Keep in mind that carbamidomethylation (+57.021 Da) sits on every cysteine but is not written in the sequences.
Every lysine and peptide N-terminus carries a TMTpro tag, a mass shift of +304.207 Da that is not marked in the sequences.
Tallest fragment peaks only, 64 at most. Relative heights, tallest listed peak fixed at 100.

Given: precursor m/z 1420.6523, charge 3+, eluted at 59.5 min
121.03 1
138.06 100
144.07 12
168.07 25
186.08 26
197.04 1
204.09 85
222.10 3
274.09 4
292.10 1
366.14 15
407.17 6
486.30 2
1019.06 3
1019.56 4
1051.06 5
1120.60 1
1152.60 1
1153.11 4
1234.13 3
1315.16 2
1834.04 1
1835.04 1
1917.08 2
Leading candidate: unassigned

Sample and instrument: Sample source (organism): Homo sapiens. Conditions of this sample: material: aortic valve leaflet; extract: guanidine HCl extract, glycopeptide enriched (HILIC-Z); multiplexed groups: control valve, noncalcified and calcified regions of diseased valve, pooled reference. The proteins were cleaved with trypsin. The fragmentation method was HCD, and the measurements were made on Orbitrap Ascend.